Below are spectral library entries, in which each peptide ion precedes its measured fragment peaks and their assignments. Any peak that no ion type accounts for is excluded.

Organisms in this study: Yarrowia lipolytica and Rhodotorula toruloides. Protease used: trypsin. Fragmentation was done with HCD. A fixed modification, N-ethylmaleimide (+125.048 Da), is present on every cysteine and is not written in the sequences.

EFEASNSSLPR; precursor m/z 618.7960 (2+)
120.080: 170 (imm. F) / 175.119: 148 (y1) / 201.087: 128 (int(EA)) / 249.123: 654 (a2) / 255.145: 64 (y2-NH3) /
259.108: 341 (b2-H2O) / 272.171: 536 (y2) / 277.119: 198 (b2) / 360.154: 54 (int(ASNS)) / 385.257: 128 (y3) /
388.151: 468 (b3-H2O) / 406.159: 82 (b3) / 459.187: 156 (b4-H2O) / 472.287: 238 (y4) / 546.216: 53 (b5-H2O) /
559.320: 325 (y5) / 656.334: 56 (y6-NH3) / 673.363: 413 (y6) / 743.369: 91 (y7-NH3) / 760.395: 1000 (y7) /
814.402: 50 (y8-NH3) / 831.431: 923 (y8) / 942.464: 85 (y9-H2O) / 943.447: 41 (y9-NH3) / 960.473: 786 (y9)
Certainty: 0.99

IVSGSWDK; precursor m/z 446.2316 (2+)
129.102: 39 (y1-H2O) / 130.086: 24 (y1-NH3) / 147.112: 45 (y1) / 159.091: 46 (imm. W) / 185.164: 535 (a2) /
213.159: 152 (b2) / 232.093: 12 (int(SGS)) / 262.139: 70 (y2) / 300.192: 13 (b3) / 302.111: 14 (int(WD)) /
389.145: 21 (int(SWD)) / 437.227: 27 (parent-H2O 2+) / 448.219: 45 (y3) / 535.252: 34 (y4) / 592.273: 56 (y5) /
661.294: 33 (y6-H2O) / 679.305: 1000 (y6) / 760.361: 31 (y7-H2O) / 778.374: 243 (y7)
Certainty: 0.99